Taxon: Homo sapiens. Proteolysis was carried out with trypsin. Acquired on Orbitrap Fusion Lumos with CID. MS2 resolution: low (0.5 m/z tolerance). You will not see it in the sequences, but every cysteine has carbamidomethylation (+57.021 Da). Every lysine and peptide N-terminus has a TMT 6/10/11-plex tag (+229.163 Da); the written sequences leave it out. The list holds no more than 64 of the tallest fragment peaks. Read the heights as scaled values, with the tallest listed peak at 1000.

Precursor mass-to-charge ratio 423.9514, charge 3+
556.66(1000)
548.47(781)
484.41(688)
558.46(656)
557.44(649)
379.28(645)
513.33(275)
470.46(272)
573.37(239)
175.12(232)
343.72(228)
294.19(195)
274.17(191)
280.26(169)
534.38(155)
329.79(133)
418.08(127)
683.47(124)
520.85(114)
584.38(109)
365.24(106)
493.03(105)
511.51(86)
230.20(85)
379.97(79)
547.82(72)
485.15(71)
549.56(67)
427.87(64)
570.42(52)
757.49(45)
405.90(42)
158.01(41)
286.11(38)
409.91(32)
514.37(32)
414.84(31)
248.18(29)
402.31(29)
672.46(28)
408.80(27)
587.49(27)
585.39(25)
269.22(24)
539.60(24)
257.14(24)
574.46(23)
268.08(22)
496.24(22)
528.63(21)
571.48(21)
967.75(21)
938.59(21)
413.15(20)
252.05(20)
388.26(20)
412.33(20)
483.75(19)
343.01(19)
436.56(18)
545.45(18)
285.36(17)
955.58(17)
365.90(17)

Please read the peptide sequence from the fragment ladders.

For precursor m/z 423.9514 and charge 3+: neutral mass 1268.832 Da.

From a start of water plus a proton (19.018), the y ions read from the C-terminal end:
y1 175.12: +156.10 = R
y? 513.33: +338.21 = a gap, left open
y? 584.38: +71.05 = A
y? 683.47: +99.09 = V
The gap from the last y ion to the whole peptide (MH+) is 586.37, which corresponds to K(+229.16) with the terminal +229.16

Series: b; read from: N-terminus; start: a proton (1.007):
b1 587.49: +586.48 = K(+229.16) with the terminal +229.16
b3 757.49: +170.00 = tentatively A + V, or G + L/I, order unknown
b5 967.75: +210.26 = tentatively L/I + P, order unknown
From the last b ion up to MH+ less water: 284.08 = tentatively F + H, or H + M(+15.99), or Q + R, order unknown

The complement of y 175.12 lies 127.98 from b 967.75: Q

Sequence with mass gaps: KVA(210.26 Da)QR.

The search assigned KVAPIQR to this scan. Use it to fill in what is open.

PI weighs 210.137, for the gap of 210.26.
Whole peptide: calculated 1268.833 Da, measured 1268.832.

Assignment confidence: secure, 99%
Identified fragments: 548.47 (b6++) | 484.41 (b5++) | 379.28 (b3++) | 513.33 (y4) | 175.12 (y1) | 343.72 (b2++) | 294.19 (b1++) | 418.08 (precursor-H2O+++) | 683.47 (y6) | 584.38 (y5) | 427.87 (b4++) | 757.49 (b3) | 286.11 (y2-NH3) | 514.37 (y4 isotope) | 587.49 (b1) | 585.39 (y5 isotope) | 257.14 (y4++) | 967.75 (b5)